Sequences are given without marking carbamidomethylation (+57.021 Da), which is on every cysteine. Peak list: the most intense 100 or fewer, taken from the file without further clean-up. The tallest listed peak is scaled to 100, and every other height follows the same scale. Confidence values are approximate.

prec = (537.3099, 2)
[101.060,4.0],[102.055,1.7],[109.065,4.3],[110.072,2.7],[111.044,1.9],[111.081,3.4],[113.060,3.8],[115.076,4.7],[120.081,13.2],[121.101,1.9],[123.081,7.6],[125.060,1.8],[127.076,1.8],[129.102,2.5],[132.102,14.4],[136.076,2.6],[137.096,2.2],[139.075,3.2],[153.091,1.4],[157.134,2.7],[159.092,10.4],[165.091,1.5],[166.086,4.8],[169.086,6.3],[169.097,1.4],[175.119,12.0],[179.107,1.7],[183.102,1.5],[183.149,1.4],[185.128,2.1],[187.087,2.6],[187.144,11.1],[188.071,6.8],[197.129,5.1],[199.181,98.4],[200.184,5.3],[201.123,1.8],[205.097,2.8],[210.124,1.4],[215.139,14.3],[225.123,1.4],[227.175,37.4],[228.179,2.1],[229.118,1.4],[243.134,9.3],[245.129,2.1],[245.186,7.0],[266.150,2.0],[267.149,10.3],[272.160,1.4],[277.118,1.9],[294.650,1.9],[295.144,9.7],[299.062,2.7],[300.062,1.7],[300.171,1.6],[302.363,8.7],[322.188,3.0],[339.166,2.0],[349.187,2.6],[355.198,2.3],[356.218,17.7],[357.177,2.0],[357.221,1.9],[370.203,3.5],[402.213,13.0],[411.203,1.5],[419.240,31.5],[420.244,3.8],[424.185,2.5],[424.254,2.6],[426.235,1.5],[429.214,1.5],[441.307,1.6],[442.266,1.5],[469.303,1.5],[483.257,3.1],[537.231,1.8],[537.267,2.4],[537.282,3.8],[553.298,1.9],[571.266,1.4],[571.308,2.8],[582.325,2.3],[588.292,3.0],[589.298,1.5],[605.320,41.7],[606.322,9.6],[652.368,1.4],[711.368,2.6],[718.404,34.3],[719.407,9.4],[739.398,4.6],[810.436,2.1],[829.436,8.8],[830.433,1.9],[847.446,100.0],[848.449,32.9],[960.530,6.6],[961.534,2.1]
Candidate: LIEIWPFR (confident, 99%)
Elemental formula: C54H80N12O11
Precursor mass error: -1.6 ppm
Matched intensity: 71%
Backbone bonds with an ion: 7 of 7
Order taken from the database: none
Explained peaks:
| m/z | ion |
|---|---|
| 847.446 | y6 |
| 199.181 | a2 |
| 605.320 | y4 |
| 227.175 | b2 |
| 718.404 | y5 |
| 848.449 | y6 13C |
| 419.240 | y3 |
| 356.218 | b3 |
| 215.139 | int IE-CO |
| 120.081 | Imm-F |
| 402.213 | y3-NH3 |
| 175.119 | y1 |
| 159.092 | Imm-W |
| 606.322 | y4 13C |
| 719.407 | y5 13C |
| 243.134 | int IE |
| 829.436 | y6-H2O |
| 960.530 | y7 |
| 200.184 | a2 13C |
| 420.244 | y3 13C |
| 588.292 | y4-NH3 |
| 322.188 | y2 |
| 961.534 | y7 13C |
| 245.129 | int PF |
| 228.179 | b2 13C |
| 294.650 | y4-NH3²⁺ |
| 830.433 | y6-H2O 13C |
| 357.221 | b3 13C |
| 102.055 | Imm-E |
| 300.171 | int IW |
| 441.307 | a4 |
| 469.303 | b4 |
| 429.214 | int EIW |
| 411.203 | int EIW-H2O |
| 589.298 | y4-NH3 13C |
| 225.123 | int IE-H2O |

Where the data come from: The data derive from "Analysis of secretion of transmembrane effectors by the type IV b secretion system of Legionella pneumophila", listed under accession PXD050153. Material from Legionella pneumophila was analysed. Digestion: trypsin. The measurements used Q Exactive as the mass spectrometer and HCD for fragmentation.